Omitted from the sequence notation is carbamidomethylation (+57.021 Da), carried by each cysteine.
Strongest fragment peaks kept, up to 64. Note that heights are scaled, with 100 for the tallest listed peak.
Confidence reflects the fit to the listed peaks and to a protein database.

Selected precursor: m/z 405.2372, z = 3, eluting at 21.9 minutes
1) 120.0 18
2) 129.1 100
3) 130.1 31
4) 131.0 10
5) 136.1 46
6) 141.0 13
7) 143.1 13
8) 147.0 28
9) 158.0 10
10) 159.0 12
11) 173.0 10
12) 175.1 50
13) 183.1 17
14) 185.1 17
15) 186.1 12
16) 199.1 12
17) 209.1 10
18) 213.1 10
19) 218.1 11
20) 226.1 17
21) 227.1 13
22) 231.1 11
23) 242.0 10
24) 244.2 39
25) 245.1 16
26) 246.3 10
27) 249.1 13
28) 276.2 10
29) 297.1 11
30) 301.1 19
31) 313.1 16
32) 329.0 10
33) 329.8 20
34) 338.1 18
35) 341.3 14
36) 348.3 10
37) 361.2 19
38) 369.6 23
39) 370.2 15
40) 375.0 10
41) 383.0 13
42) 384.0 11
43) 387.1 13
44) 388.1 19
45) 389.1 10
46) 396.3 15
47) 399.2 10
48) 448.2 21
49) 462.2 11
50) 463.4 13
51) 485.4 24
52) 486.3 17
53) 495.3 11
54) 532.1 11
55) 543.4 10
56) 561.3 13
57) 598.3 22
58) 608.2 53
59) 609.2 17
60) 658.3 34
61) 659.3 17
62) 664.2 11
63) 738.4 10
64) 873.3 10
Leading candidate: KDPSKPLFGPK (secure, 99%)
Molecular formula: C57H92N14O15
Theoretical neutral mass: 1212.6867 Da
Error: +2.6 ppm
Share of listed intensity explained: 32%
Backbone bonds with an ion: 7 of 10
Residues whose order the peaks leave open: D2-K5
Peak assignments: 147.0 y1; 244.2 y2; 301.1 y3; 448.2 y4; 561.3 y5; 658.3 y6; 329.8 y6++; 543.4 y10++; 129.1 y1-H2O; 313.1 a3; 226.1 b2-H2O or y2-H2O; 399.2 parent-H2O+++; 120.0 F immonium; 659.3 y6 iso1

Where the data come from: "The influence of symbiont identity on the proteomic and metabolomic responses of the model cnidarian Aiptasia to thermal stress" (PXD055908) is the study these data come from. The sample is from Exaiptasia diaphana. Conditions of this sample: material: host tissue fraction (symbionts removed). Peptides were generated by digestion with trypsin. Fragmentation by HCD; spectra measured on Orbitrap Fusion Lumos. Fragments were measured at unit resolution, so match them within 0.5 m/z.